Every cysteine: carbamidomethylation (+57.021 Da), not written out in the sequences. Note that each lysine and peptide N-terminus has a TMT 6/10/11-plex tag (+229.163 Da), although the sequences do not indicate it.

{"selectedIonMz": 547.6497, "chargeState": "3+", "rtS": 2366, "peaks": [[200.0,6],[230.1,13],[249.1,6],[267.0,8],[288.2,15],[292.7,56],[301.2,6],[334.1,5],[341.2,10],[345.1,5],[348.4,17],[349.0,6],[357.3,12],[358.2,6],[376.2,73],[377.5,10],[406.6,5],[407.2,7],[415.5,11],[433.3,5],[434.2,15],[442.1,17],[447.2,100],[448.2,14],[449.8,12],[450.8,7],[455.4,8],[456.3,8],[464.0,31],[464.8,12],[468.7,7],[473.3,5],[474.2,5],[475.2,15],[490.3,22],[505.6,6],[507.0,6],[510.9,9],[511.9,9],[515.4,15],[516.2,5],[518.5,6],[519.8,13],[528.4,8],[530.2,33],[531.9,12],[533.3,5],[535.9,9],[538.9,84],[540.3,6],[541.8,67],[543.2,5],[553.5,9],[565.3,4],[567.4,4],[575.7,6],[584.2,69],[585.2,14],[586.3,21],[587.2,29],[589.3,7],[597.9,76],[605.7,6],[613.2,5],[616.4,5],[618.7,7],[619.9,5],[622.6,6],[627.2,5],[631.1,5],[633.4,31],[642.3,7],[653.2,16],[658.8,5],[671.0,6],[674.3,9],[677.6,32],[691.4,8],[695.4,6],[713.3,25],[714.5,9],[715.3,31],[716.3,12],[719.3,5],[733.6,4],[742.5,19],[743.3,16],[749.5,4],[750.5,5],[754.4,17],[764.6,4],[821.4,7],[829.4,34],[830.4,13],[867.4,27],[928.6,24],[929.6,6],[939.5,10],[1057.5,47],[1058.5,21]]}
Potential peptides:
#1 WGEMPPLQPK: 70%
Precursor neutral mass: 1639.927 Da
Annotation: 376.2: y1, 464.0: b6^2, 633.4: b9^2, 715.3: b4-18, 541.8: precursor-18^3, 716.3: b4-18 13C

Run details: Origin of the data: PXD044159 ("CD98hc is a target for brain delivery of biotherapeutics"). The sample analysed here came from Homo sapiens. Proteolytic enzyme: trypsin. Setup: Orbitrap Fusion, CID. Fragments were measured at unit resolution, so match them within 0.5 m/z.